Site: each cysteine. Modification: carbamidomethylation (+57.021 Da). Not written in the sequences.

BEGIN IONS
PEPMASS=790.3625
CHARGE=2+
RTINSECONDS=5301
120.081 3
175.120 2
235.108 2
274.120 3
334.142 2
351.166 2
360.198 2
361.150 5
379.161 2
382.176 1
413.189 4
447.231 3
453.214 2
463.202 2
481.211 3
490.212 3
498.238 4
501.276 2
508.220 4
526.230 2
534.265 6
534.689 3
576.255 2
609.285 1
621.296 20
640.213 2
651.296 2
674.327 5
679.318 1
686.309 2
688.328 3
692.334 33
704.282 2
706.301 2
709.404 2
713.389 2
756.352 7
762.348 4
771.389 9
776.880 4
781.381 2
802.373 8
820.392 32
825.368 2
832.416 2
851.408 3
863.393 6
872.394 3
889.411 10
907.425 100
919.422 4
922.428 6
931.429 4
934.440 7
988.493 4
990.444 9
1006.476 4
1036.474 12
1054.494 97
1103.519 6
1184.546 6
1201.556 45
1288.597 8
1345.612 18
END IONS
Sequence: FSGSFFSQASSSGAGR
Conf.: 0.99
From protein: SNF2 family N-terminal domain containing protein (BN1205_060250, B9Q6I4); Organism: Toxoplasma gondii
Peak labels: 175.120 (y1), 360.198 (y4), 447.231 (y5), 534.265 (y6), 621.296 (y7), 692.334 (y8), 820.392 (y9), 907.425 (y10), 1054.494 (y11), 1201.556 (y12), 1288.597 (y13), 1345.612 (y14), 235.108 (b2), 379.161 (b4), 526.230 (b5), 674.327 (y8-H2O), 802.373 (y9-H2O), 889.411 (y10-H2O), 1036.474 (y11-H2O), 1184.546 (y12-NH3), 274.120 (b3-H2O), 361.150 (b4-H2O), 508.220 (b5-H2O), 351.166 (a4), 498.238 (a5), 382.176 (internal-SFF), 120.081 (F immonium)

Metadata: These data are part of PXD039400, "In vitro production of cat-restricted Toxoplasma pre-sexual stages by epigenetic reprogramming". The study covers Homo sapiens and Toxoplasma gondii RH. Sample details: strain: RH AP2XII-1 mAID / AP2XI-2 mAID; material: infected human foreskin fibroblast cells; genotype: AP2XII-1 and AP2XI-2 conditional double knockdown (auxin-inducible degron); treatment: indole-3-acetic acid (AP2 depletion); time: 48 h; medium: DMEM with 10% fetal bovine serum. The digesting enzyme was trypsin. Instrument: Q Exactive HF.